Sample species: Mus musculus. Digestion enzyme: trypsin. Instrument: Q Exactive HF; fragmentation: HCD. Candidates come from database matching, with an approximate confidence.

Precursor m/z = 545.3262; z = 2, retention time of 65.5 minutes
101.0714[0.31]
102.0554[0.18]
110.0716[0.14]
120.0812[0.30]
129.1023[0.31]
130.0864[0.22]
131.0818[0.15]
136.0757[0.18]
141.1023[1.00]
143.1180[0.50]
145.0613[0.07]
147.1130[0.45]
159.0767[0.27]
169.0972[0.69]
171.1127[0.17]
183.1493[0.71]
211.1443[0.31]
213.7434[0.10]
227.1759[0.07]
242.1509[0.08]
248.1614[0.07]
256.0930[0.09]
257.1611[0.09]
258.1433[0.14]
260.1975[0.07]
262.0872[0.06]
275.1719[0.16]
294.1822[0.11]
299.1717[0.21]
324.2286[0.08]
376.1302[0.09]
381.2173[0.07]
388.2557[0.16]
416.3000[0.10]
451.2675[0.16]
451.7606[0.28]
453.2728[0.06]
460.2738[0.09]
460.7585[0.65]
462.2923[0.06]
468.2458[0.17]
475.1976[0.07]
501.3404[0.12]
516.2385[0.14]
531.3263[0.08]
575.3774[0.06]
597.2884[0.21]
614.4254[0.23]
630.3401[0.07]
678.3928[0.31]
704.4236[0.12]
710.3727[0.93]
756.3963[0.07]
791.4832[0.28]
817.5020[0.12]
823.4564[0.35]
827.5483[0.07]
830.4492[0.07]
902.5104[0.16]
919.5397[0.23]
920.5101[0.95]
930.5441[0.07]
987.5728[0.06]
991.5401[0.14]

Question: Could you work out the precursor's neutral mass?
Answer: M = (m/z − 1.00728) × 2 = 1088.638 Da.

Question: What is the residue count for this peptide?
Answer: The peptide has 9 residues.

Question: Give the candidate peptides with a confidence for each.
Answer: GIQLFDRIK (0.99)

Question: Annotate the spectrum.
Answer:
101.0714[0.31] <imm(Q)>
102.0554[0.18] <?>
110.0716[0.14] <?>
120.0812[0.30] <imm(F)>
129.1023[0.31] <y_1-H2O>
130.0864[0.22] <y_1-NH3>
131.0818[0.15] <?>
136.0757[0.18] <?>
141.1023[1.00] <?>
143.1180[0.50] <a_2>
145.0613[0.07] <?>
147.1130[0.45] <y_1>
159.0767[0.27] <?>
169.0972[0.69] <?>
171.1127[0.17] <b_2>
183.1493[0.71] <?>
211.1443[0.31] <?>
213.7434[0.10] <?>
227.1759[0.07] <?>
242.1509[0.08] <?>
248.1614[0.07] <?>
256.0930[0.09] <?>
257.1611[0.09] <y_4-H2O²⁺>
258.1433[0.14] <?>
260.1975[0.07] <y_2>
262.0872[0.06] <?>
275.1719[0.16] <?>
294.1822[0.11] <?>
299.1717[0.21] <b_3>
324.2286[0.08] <?>
376.1302[0.09] <?>
381.2173[0.07] <?>
388.2557[0.16] <?>
416.3000[0.10] <y_3>
451.2675[0.16] <y_7-H2O²⁺>
451.7606[0.28] <y_7-NH3²⁺>
453.2728[0.06] <?>
460.2738[0.09] <y_7²⁺>
460.7585[0.65] <?>
462.2923[0.06] <?>
468.2458[0.17] <?>
475.1976[0.07] <?>
501.3404[0.12] <?>
516.2385[0.14] <?>
531.3263[0.08] <y_4>
575.3774[0.06] <?>
597.2884[0.21] <?>
614.4254[0.23] <?>
630.3401[0.07] <?>
678.3928[0.31] <y_5>
704.4236[0.12] <?>
710.3727[0.93] <?>
756.3963[0.07] <?>
791.4832[0.28] <y_6>
817.5020[0.12] <?>
823.4564[0.35] <?>
827.5483[0.07] <?>
830.4492[0.07] <b_7>
902.5104[0.16] <y_7-NH3>
919.5397[0.23] <y_7>
920.5101[0.95] <?>
930.5441[0.07] <?>
987.5728[0.06] <?>
991.5401[0.14] <?>

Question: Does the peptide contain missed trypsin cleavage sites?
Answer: The count is 1, after R7.

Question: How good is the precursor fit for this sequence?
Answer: Calculated m/z: 545.3244; error: +3.3 ppm.